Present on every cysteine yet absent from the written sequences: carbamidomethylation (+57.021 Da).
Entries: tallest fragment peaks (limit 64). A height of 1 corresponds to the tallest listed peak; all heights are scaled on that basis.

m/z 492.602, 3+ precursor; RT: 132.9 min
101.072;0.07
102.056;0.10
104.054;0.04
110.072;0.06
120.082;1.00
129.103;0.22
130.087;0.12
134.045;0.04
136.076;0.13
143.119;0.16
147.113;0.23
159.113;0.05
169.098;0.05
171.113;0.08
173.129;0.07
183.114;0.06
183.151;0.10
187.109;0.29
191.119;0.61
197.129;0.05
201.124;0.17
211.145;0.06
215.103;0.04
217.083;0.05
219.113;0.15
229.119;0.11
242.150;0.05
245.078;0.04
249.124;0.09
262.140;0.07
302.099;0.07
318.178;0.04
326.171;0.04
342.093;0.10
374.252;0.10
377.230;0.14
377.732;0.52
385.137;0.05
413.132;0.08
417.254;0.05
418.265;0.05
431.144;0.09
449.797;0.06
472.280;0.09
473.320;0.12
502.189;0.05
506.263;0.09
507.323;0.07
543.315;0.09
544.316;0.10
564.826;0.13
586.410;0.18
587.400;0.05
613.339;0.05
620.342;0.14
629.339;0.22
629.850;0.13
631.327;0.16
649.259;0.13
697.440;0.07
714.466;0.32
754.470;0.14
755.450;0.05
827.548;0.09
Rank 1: AFEDDAIQLVARK 0.99
Molecular formula: C65H106N18O21; Backbone bonds with an ion: 9 of 12; Protein match: Origin recognition complex subunit 1 (ORC1, Q13415); Location: 699-711; Observed mass: 1474.784 Da; Residues the ladder does not order: A1-F2, A11-R12
Peaks accounted for: 101.07 -> Imm-Q | 102.06 -> Imm-E | 120.08 -> Imm-F | 129.10 -> y1-H2O | 130.09 -> y1-NH3 | 143.12 -> VA-CO internal | 147.11 -> y1 | 171.11 -> VA internal | 191.12 -> a2 | 217.08 -> ED-CO internal | 219.11 -> b2 | 242.15 -> IQ internal | 245.08 -> ED internal | 302.10 -> DDA internal | 374.25 -> y3 | 431.14 -> EDDA internal | 449.80 -> y8(2+) | 473.32 -> y4 | 564.83 -> y10(2+) | 586.41 -> y5 | 620.34 -> y11-H2O(2+) | 629.34 -> y11(2+) | 697.44 -> y6-NH3 | 714.47 -> y6 | 827.55 -> y7

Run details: Organism of origin: Homo sapiens. The sample: material: colorectal tissue, microdissected cells (FFPE); clinical group: adenoma. Cleaved with trypsin. Tandem mass spectra were obtained by HCD.